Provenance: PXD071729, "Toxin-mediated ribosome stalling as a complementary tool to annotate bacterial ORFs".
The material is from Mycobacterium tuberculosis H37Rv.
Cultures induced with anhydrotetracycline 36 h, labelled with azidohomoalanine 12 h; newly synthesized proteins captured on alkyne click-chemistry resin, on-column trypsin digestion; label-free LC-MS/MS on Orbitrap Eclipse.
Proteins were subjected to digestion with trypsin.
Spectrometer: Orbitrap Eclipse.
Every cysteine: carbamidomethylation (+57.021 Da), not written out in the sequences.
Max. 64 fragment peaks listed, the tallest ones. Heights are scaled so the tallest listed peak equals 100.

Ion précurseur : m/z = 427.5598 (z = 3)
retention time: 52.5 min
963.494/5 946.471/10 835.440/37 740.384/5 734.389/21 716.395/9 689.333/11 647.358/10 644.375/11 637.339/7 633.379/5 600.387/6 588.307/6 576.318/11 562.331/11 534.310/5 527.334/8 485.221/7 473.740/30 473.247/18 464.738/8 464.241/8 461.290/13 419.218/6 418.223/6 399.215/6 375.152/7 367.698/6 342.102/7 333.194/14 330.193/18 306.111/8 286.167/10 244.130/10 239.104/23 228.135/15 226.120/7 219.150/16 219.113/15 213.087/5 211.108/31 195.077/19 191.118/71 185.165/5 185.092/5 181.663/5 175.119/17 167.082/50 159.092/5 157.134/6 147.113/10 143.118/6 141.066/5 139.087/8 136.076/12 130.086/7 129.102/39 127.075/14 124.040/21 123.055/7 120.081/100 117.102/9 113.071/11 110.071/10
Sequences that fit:
#1 AFVQTSADKWK 99%
PTMs: none
Calculated monoisotopic mass: 1279.6561 Da
Matched intensity: 50%
Cleavages seen: 9 of 10
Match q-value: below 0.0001
Protein match: Serine/threonine-protein kinase PknH (pknH, P9WI71)
Protein positions: 533-543
Protein's organism: Mycobacterium tuberculosis
Residues whose order the peaks leave open: A1-F2
Annotated peaks: 120.081 immonium F, 191.118 a2, 129.102 y1-H2O, 835.440 y7, 473.740 y8-NH3^2+, 734.389 y6, 473.247 y8-H2O^2+, 219.113 b2, 228.135 internal VQ, 333.194 y2, 461.290 y3, 576.318 y4, 647.358 y5, 946.471 y8-NH3, 244.130 internal DK, 147.113 y1, 130.086 y1-NH3, 375.152 internal TSAD, 418.223 y7^2+, 367.698 y6^2+, 963.494 y8, 159.092 immonium W